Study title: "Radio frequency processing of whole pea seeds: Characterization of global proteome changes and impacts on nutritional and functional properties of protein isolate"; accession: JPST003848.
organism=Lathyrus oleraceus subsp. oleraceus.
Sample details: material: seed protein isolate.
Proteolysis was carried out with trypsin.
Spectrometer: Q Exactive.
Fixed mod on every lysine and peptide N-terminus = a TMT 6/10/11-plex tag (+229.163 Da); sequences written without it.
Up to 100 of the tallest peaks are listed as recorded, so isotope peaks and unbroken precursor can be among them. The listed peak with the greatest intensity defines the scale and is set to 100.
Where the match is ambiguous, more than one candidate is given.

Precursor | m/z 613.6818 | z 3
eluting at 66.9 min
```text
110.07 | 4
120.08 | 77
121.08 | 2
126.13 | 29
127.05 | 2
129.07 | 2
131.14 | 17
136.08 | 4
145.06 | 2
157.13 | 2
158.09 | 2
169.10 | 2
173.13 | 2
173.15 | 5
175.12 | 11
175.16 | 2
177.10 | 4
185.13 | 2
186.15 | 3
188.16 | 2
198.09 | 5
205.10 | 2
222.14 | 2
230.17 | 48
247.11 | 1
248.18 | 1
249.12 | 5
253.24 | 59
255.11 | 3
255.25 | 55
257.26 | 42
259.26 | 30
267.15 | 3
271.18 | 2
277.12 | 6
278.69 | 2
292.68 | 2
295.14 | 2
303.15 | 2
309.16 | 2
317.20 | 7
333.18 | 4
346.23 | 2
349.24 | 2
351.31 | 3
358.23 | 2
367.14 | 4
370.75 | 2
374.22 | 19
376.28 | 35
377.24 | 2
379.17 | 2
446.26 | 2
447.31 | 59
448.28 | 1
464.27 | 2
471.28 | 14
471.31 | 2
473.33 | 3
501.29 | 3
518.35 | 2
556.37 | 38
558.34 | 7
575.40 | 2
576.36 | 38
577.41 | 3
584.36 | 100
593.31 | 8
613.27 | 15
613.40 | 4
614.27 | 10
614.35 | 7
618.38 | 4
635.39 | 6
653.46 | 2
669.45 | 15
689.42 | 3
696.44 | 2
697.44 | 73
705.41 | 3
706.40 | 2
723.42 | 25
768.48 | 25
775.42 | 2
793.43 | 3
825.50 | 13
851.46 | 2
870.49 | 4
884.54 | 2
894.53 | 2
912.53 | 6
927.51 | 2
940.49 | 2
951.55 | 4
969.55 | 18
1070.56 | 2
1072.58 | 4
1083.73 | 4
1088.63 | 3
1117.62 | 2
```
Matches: {"SGPILAGSGFFEAK": 0.90}
Mods: only the fixed ones
Elemental formula: C80[13C]8H137N17[15N]2O23
Theoretical neutral mass: 1838.0344 Da
Bonds covered: 13 of 13
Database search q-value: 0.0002
Protein's organism: Pisum sativum
Measured neutral mass: 1838.024 Da
Stretches of unproven order: none
Peak assignments: immonium F at 120.08; immonium F 13C at 121.08; reporter at 126.13; internal GS-18 at 127.05; internal AG at 129.07; reporter at 131.14; internal GS at 145.06; internal LA-28 at 157.13; internal GF-28 at 177.10; internal LA at 185.13; internal GF at 205.10; whole tag at 230.17; internal FE-28 at 249.12; internal FF-28 at 267.15; internal FE at 277.12; internal FF at 295.14; b1 at 317.20; a2 at 346.23; b2 at 374.22; y1 at 376.28; y2 at 447.31; b3 at 471.28; a4 at 556.37; y3-18 at 558.34; y3 at 576.36; b4 at 584.36; a5 at 669.45; b5 at 697.44; y4-18 at 705.41; y4-17 at 706.40; y4 at 723.42; b6 at 768.48; b7 at 825.50; y5 at 870.49; a8 at 884.54; b8-18 at 894.53; b8 at 912.53; y6 at 927.51; b9-18 at 951.55; b9 at 969.55